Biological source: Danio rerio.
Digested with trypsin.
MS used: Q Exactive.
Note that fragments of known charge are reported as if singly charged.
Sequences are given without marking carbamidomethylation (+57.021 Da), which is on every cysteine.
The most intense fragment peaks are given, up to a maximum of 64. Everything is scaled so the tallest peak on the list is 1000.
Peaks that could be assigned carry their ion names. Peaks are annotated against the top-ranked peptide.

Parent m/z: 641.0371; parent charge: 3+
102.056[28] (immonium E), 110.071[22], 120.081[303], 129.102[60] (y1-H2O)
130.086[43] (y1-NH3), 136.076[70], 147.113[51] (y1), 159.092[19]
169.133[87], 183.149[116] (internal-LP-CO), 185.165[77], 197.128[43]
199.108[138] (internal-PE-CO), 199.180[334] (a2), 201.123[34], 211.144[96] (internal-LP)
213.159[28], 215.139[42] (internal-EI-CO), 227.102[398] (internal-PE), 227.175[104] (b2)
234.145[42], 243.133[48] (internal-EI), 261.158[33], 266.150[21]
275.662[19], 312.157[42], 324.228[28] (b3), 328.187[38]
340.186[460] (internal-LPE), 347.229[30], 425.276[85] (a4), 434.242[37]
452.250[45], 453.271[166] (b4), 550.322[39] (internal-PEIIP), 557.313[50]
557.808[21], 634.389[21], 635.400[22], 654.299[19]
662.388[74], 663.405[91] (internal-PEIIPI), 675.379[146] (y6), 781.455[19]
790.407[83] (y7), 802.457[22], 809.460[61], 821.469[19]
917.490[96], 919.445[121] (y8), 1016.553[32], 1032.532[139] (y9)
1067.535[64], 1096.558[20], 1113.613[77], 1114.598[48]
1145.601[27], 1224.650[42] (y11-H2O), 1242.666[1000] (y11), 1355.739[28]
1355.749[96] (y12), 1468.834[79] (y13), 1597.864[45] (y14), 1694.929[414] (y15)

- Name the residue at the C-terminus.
  Lysine, symbol K.

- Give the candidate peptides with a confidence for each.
  ILPEIIPILEDGLRSDK
Assignment confidence: 99%
Runners-up: -

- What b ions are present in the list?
  b2, b3 and b4.

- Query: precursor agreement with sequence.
  The computed m/z is 641.0383; the error is therefore -1.9 ppm.